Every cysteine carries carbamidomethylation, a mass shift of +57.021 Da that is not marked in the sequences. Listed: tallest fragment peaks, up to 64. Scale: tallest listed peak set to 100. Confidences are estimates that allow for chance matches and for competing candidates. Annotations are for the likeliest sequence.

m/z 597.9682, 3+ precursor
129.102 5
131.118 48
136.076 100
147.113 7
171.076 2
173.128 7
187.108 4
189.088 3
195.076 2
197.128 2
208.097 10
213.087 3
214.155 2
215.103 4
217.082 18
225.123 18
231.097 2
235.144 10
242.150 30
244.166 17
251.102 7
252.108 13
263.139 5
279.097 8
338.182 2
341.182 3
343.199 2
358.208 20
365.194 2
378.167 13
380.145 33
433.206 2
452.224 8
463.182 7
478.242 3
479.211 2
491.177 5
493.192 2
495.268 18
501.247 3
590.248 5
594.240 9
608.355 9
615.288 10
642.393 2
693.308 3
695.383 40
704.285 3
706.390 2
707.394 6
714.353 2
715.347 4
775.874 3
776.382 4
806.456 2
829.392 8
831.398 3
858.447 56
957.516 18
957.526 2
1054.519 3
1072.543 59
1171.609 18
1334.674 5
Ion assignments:
ion	m/z
y1 +K	147.11
y2 +P	244.17
y3 +N	358.21
y4 +H	495.27
y5 +L	608.36
y6 +S	695.38
y7 +Y	858.45
y8 +V	957.52
y9 +D	1072.54
y10 +V	1171.61
y11 +Y	1334.67
y13^2+ +TD	775.87
b2 +LQ	242.15
b3 +T	343.20
y1-18	129.10
y3-17	341.18
y4-17	478.24
y14-17^2+	831.40
b2-17	225.12
a2	214.16
internal VD-28	187.11
internal TD-28	189.09
internal VD	215.10
internal TD	217.08
internal YV-28	235.14
internal YS	251.10
internal HN	252.11
internal YV	263.14
internal DY	279.10
internal SLH	338.18
internal LHN	365.19
internal DYV	378.17
internal TDY	380.15
internal SLHN	452.22
internal TDYV	479.21
internal DYVD	493.19
internal YSLH	501.25
Y immonium	136.08
y13^2+ isotope	776.38
Call: LQTDYVDVYSLHNPK
Certainty: high
Molecular formula: C81H122N20O26
Calculated monoisotopic mass: 1790.8839 Da
Matched intensity: 80%
Bonds covered: 13 of 14
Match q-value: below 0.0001
Source protein: Voltage-gated potassium channel beta subunit family protein (NVIE_029640, A0A060HW33)
Residues: 119-133
Taxon: Nitrososphaera viennensis
Neutral mass: 1790.883 Da

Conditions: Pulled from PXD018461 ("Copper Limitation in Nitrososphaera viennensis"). Organism: Nitrososphaera viennensis EN76. Recorded for this sample: strain: EN76; material: cells; treatment: copper limitation (TETA chelator); time: 13 days; extract: TRIzol protein extract. Proteins were digested with trypsin. Data were collected on Q Exactive Plus. The peak lists were processed by MaxQuant, which moves fragments of known charge to their 1+ m/z.